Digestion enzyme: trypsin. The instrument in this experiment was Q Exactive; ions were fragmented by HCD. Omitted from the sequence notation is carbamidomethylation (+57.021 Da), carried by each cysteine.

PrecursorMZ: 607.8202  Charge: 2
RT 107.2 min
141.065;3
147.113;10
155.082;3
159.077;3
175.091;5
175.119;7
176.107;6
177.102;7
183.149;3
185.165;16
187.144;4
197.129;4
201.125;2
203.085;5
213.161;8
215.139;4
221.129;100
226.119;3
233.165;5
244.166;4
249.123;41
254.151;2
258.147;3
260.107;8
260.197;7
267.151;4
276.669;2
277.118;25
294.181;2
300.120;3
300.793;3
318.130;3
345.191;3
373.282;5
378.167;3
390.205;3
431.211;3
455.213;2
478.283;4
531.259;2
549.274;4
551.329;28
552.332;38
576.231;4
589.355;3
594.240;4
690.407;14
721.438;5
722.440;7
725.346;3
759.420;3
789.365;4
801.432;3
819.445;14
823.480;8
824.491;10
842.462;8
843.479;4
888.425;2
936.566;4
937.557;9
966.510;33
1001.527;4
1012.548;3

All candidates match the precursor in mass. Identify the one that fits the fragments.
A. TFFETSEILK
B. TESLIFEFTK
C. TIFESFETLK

TFFETSEILK, option A. Matched b and y ion counts: 8 for A, 3 for B and 4 for C.

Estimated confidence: near certain, 99%
Annotated peaks:
a2+: 221.129
b2+: 249.123
y8+: 966.510
internal-FE: 277.118
y7+: 819.445
y6+: 690.407
y1+: 147.113
y2+: 260.197
y3+: 373.282
internal-ETS: 318.130
y5+: 589.355
internal-TSEI: 431.211
y7-H2O+: 801.432
internal-FET: 378.167
internal-ETS-H2O: 300.120